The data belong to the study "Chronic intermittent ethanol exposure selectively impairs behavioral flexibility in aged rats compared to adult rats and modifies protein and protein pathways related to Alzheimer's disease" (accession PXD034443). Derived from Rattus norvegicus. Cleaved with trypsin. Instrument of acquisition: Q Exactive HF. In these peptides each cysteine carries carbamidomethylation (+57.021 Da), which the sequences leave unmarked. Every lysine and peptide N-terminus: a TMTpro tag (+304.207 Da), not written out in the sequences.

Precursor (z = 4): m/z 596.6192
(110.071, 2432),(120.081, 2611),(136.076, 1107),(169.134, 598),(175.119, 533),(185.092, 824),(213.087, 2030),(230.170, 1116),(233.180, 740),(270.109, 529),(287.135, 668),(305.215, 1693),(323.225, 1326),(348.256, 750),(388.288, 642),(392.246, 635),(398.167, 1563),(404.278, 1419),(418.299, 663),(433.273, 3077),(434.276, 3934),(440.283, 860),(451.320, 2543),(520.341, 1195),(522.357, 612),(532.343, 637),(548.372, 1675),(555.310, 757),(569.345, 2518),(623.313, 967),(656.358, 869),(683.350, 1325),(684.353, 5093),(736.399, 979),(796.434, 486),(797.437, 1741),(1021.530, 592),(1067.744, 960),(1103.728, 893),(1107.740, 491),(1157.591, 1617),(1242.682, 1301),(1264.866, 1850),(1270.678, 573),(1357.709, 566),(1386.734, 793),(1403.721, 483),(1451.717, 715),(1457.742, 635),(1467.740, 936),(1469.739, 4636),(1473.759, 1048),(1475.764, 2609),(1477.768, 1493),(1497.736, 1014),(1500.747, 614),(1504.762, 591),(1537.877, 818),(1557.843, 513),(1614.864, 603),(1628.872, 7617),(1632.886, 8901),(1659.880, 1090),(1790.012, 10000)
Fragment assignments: 451.320 y1 +K, 1067.744 y4 +ALK, 623.313 b3 +ASC, 736.399 b4 +L, 1021.530 b7 +LDG, 348.256 a1, 305.215 intact tag
Leading candidate: ASCLLDGVPVALKK
Reliability: probable
Mods: only the fixed ones | Formula: C89[13C]21H190N20[15N]6O28S | Cleavages seen: 5 of 13 | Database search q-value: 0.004 | Source protein: Serine/threonine-protein kinase Nek7 (Nek7, D3ZBE5) | Order not shown by the fragments: A1-C3, L5-G7, V8-V10, A11-K13